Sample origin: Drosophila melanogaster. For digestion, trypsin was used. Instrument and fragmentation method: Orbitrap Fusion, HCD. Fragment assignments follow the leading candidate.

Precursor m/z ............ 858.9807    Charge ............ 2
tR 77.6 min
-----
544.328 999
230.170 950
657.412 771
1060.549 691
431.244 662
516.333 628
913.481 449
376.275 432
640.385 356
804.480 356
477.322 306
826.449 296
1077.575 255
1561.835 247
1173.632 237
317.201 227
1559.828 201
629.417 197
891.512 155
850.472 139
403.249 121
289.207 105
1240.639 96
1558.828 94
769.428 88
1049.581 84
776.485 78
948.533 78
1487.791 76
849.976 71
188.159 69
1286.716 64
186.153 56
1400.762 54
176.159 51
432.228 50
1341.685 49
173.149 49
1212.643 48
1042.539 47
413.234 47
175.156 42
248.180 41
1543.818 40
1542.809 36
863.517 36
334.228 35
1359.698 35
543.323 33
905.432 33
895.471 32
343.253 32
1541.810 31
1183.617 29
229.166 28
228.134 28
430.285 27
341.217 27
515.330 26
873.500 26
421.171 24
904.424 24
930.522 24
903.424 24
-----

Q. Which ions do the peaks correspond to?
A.
376.275  y1
477.322  y2
640.385  y3
769.428  y4
826.449  y5
913.481  y6
1060.549  y7
1173.632  y8
1286.716  y9
1400.762  y10
317.201  b1
431.244  b2
544.328  b3
657.412  b4
804.480  b5
891.512  b6
948.533  b7
1077.575  b8
1240.639  b9
1341.685  b10
895.471  y6-H2O
1042.539  y7-H2O
413.234  b2-H2O
873.500  b6-H2O
930.522  b7-H2O
289.207  a1
403.249  a2
516.333  a3
629.417  a4
776.485  a5
863.517  a6
1049.581  a8
1212.643  a9
849.976  p-H2O²⁺
850.472  p-NH3²⁺
228.134  internal-NL
341.217  internal-NLI
421.171  internal-FSGE
230.170  tag ion

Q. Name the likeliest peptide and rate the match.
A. {"[+229.1629]-SNLIFSGEYTK[+229.1629]": "99%"}

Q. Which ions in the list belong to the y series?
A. y1, y2, y3, y4, y5, y6, y7, y8, y9 and y10.

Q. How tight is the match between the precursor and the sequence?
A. The m/z should be 858.9823 in theory, so the error is -1.8 ppm.

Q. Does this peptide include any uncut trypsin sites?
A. No missed cleavages.

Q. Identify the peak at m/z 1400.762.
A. The identity of the m/z 1400.762 peak is y10: the last 10 residues (NLIFSGEYTK), charge 1+.